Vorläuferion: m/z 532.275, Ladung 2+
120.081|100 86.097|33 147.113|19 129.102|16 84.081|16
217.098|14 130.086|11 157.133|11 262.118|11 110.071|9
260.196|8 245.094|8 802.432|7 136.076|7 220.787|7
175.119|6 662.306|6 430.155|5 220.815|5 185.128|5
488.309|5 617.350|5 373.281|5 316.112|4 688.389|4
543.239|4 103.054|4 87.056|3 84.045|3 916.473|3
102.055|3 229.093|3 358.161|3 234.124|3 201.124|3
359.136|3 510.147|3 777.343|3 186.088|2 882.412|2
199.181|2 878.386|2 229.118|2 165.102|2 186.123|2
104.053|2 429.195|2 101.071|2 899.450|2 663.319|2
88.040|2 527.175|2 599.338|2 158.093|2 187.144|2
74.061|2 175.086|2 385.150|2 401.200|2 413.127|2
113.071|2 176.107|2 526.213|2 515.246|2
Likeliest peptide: FNNAEDLIK (near certain)
Matched intensity: 72%
Bond coverage: 8 of 8
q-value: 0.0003
Taxon: Plasmodium falciparum
Observed mass: 1062.535 Da
Labelled peaks:
y1: 147.113
y2: 260.196
y3: 373.281
y4: 488.309
y5: 617.350
y6: 688.389
y7: 802.432
y8: 916.473
b2: 262.118
y1-18: 129.102
y1-17: 130.086
y5-18: 599.338
y8-17: 899.450
b2-17: 245.094
b3-17: 359.136
a2: 234.124
internal NA-28: 158.093
internal NA: 186.088
internal DL-28: 201.124
internal NN: 229.093
internal DL: 229.118
internal AED: 316.112
internal EDL: 358.161
internal AEDL: 429.195
internal NAED: 430.155
imm(E-18): 84.045
imm(K-17): 84.081
imm(L/I): 86.097
imm(N): 87.056
imm(D): 88.040
imm(E): 102.055
imm(F): 120.081

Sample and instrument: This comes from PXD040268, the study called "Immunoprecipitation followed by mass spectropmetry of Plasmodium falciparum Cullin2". Sampled organism(s): Plasmodium falciparum 3D7. Recorded for this sample: material: asexual blood-stage parasites (saponin-isolated); genotype: PfCullin-2-cDDHA knock-in (HA-tagged); treatment: bait PfCullin-2-HA; extract: anti-HA immunoprecipitate. The protease here was trypsin. Instrument and fragmentation method: Q Exactive HF, HCD.